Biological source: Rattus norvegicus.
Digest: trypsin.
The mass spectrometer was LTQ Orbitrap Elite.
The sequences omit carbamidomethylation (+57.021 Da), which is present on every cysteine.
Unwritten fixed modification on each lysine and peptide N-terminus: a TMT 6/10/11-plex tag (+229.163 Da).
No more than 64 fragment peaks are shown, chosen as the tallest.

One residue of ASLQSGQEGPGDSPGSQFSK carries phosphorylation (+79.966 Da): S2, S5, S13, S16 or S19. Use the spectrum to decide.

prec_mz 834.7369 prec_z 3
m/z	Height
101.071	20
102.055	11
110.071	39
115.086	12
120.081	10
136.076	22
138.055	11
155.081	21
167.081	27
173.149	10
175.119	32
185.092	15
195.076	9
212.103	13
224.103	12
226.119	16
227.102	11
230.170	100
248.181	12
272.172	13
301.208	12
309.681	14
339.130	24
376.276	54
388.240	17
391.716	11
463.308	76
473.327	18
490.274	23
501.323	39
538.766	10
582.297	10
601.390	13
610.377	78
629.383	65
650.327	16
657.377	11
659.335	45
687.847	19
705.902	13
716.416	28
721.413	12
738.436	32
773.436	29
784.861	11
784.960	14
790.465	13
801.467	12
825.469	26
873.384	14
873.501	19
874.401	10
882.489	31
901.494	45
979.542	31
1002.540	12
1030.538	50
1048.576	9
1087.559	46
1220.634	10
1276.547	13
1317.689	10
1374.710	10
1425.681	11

A modification at S13 accounts for y5 at 825.469, y6 at 882.489 and y7 at 979.542, whereas one at S16 does not. With the modification on S13 there is a fit to y2 at 463.308, y3 at 610.377 and y4 at 738.436; with it on S19 there is not. Placement on S13 fits b7 at 901.494, b8 at 1030.538 and b9 at 1087.559; placement on S5 does not. The site is S13: ASLQSGQEGPGDS(ph)PGSQFSK.

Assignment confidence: secure, 99%
Fragment matches: 376.276: y1 | 463.308: y2 | 610.377: y3 | 738.436: y4 | 825.469: y5 | 882.489: y6 | 979.542: y7 | 490.274: y7++ | 301.208: b1 | 388.240: b2 | 501.323: b3 | 629.383: b4 | 716.416: b5 | 773.436: b6 | 901.494: b7 | 1030.538: b8 | 1087.559: b9 | 721.413: y4-NH3 | 582.297: y9-H3PO4++ | 659.335: y11-H3PO4++ | 687.847: y12-H3PO4++ | 1425.681: b13-H3PO4 | 473.327: a3 | 601.390: a4 | 873.501: a7 | 1002.540: a8 | 155.081: internal GP | 212.103: internal GPG | 101.071: Imm-Q | 102.055: Imm-E | 120.081: Imm-F | 230.170: tag ion